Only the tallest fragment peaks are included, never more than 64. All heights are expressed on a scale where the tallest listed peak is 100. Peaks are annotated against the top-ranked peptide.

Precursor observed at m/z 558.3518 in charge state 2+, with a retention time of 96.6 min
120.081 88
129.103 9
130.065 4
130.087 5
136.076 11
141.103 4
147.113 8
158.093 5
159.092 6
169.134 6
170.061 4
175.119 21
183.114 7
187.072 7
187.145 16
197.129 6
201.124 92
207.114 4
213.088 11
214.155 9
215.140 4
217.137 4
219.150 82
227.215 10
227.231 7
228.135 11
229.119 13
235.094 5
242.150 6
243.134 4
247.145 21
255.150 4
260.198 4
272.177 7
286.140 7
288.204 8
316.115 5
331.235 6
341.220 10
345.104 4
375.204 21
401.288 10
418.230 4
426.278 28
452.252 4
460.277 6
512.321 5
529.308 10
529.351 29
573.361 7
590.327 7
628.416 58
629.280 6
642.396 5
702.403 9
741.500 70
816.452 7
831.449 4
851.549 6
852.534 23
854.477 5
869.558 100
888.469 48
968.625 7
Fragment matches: y1 +R = 175.119 | y2 +L = 288.204 | y3 +L = 401.288 | y4 +Q = 529.351 | y5 +V = 628.416 | y6 +L = 741.500 | y7 +Q = 869.558 | y8 +V = 968.625 | b2 +FV = 247.145 | b3 +Q = 375.204 | y1-NH3 = 158.093 | y4-NH3 = 512.321 | y7-NH3 = 852.534 | a2 = 219.150 | int QL-CO = 214.155 | int VQ = 228.135 | int QL = 242.150 | int VQL = 341.220 | F immonium = 120.081
Possible peptides:
1) FVQLVQLLR - secure, 99%
PTMs: none
Precursor error: +2.5 ppm
Cleavages seen: 8 of 8
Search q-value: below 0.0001
Measured neutral mass: 1114.689 Da
Order taken from the database: none

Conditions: The specimen is from Danio rerio. The study asks how the germline-specific cap-binding protein eIF4E1b stores and represses maternal mRNAs in zebrafish. Interaction partners were identified by anti-GFP immunoprecipitation with mass spectrometry from oocytes and embryos expressing GFP-tagged eIF4E1b or eIF4E1c, with wild-type lysates as bead controls. TMT proteomics of embryo stages and proteomics of mutant gonads were also performed. Protein digestion was performed with trypsin. Fragmentation was carried out by HCD.